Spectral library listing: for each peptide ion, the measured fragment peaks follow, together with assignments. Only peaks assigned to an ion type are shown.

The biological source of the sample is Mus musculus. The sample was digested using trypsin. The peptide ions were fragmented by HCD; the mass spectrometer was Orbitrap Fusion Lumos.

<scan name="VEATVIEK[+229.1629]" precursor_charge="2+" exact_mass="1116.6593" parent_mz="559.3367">
<mass>1018.599 889.555 871.544 818.518 717.471 618.402 505.318 487.308 482.261 401.203 383.193 376.276 302.135 300.155 284.124 272.161 230.170 229.118 213.160 201.123 201.087 185.165 183.076 173.092 155.081 145.097</mass>
<i>19 174 28 188 348 1000 749 68 30 70 232 443 47 125 112 18 156 526 22 365 24 29 42 56 24 17</i>
<label>"y7" "y6" "y6-H2O" "y5" "y4" "y3" "y2" "y2-H2O" "b5-H2O" "b4" "b4-H2O" "y1" "EAT internal" "b3" "EAT-H2O internal" "a3" "whole tag" "b2" "VI internal" "a2" "EA internal" "VI-CO internal" "EA-H2O internal" "AT internal" "AT-H2O internal" "AT-CO internal"</label>
</scan>
ID confidence: secure, 99%

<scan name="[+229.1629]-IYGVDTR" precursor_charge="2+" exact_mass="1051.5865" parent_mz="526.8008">
<mass>777.433 710.346 662.407 634.412 563.339 506.317 478.323 374.167 343.254 315.259 276.167 259.140 258.156 230.170 217.082 175.119 158.092 136.076</mass>
<i>598 87 100 68 195 89 22 21 183 135 1000 74 27 347 19 150 71 44</i>
<label>"b5" "y6" "b4" "a4" "b3" "b2" "a2" "y3-NH3" "b1" "a1" "y2" "y2-NH3" "y2-H2O" "whole tag" "DT internal" "y1" "y1-NH3" "imm(Y)"</label>
</scan>
ID confidence: secure, 99%

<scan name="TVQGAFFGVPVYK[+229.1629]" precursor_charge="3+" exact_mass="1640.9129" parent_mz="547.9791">
<mass>790.387 735.459 638.407 604.309 586.298 539.339 457.240 439.230 404.193 376.276 368.234 368.193 352.165 311.171 295.144 276.134 267.149 257.124 230.170 228.134 201.123 197.128 186.087 173.128 169.133 136.076 120.081</mass>
<i>39 450 324 19 27 1000 19 28 21 283 62 20 20 37 24 35 24 64 123 25 37 93 39 120 357 38 195</i>
<label>"b8-H2O" "y4" "y3" "b6" "b6-H2O" "y2" "b5" "b5-H2O" "QGAF internal" "y1" "y4++" "b4-H2O" "FFG internal" "b3-H2O" "FF internal" "GAF internal" "FF-CO internal" "QGA internal" "whole tag" "VQ internal" "b2" "VP internal" "QG internal" "a2" "VP-CO internal" "imm(Y)" "imm(F)"</label>
</scan>
ID confidence: secure, 99%

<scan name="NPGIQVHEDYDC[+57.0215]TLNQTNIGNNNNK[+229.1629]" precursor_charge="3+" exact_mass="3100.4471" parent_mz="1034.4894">
<mass>1642.722 1459.749 1268.556 1251.536 1217.644 1200.615 1116.595 1099.571 1002.553 889.468 872.442 832.446 815.422 746.395 718.404 701.377 604.361 490.319 396.224 382.209 376.276 269.124 243.108 230.170 228.134 216.098 212.103 200.139 195.076</mass>
<i>62 67 89 69 152 78 218 71 198 1000 277 170 85 71 222 58 189 207 75 57 249 93 90 347 56 51 157 52 67</i>
<label>"b14" "y11" "b11" "b11-NH3" "y9" "y9-NH3" "y8" "y8-NH3" "y7" "y6" "y6-NH3" "y5" "y5-NH3" "b7" "y4" "y4-NH3" "y3" "y2" "PGIQ internal" "b4" "y1" "b3" "NQ internal" "whole tag" "QV internal" "TN internal" "b2" "QV-CO internal" "b2-NH3"</label>
</scan>
ID confidence: secure, 99%